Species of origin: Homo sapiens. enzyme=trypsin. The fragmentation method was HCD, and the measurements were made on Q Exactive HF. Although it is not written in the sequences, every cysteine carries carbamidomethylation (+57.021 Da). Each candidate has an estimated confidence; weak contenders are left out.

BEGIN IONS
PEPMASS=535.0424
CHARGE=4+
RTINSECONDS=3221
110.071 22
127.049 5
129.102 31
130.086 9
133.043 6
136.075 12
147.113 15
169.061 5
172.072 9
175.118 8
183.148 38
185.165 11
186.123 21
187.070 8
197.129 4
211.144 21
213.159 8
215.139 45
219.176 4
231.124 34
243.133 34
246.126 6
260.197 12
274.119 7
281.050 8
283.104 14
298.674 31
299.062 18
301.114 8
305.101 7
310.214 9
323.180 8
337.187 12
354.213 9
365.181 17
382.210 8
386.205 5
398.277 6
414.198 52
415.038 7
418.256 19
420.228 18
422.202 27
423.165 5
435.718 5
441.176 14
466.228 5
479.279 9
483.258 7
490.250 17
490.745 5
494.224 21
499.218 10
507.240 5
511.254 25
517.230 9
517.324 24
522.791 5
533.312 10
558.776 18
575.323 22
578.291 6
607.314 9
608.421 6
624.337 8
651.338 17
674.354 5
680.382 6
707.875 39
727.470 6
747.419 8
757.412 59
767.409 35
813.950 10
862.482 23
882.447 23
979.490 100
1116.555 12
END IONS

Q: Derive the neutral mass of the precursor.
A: 2136.140 Da, which is the difference m/z − 1.00728 multiplied by 4.

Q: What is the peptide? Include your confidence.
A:
1) LEGNPIVLGKHPN(+0.98)SFICLK (0.99)

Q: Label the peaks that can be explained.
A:
* 979.490 = y8
* 757.412 = y13++
* 414.198 = b4
* 215.139 = a2
* 707.875 = y12++
* 183.148 = int. PI-CO
* 767.409 = y6
* 243.133 = b2
* 129.102 = y1-H2O
* 511.254 = b5
* 862.482 = y15++
* 882.447 = y7
* 110.071 = imm. H
* 575.323 = y15+++
* 494.224 = b5-NH3
* 211.144 = int. PI
* 186.123 = int. GK
* 420.228 = y3
* 558.776 = y9++
* 490.250 = y8++
* 651.338 = y11++
* 147.113 = y1
* 283.104 = int. EGN-H2O
* 1116.555 = y9
* 260.197 = y2
* 185.165 = int. IV-CO
* 533.312 = y4
* 813.950 = y14++
* 607.314 = b6-NH3
* 172.072 = int. GN
* 130.086 = y1-NH3
* 310.214 = int. PIV
* 624.337 = b6
* 301.114 = int. EGN
* 213.159 = int. IV
* 187.070 = int. EG
* 382.210 = int. GNPI
* 274.119 = int. IC
* 483.258 = a5
* 398.277 = int. VLGK
* 133.043 = imm. C(cam)
* 246.126 = int. IC-CO
* 680.382 = y5
* 169.061 = int. EG-H2O
* 386.205 = a4

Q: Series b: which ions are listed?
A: b2, b4, b5 and b6.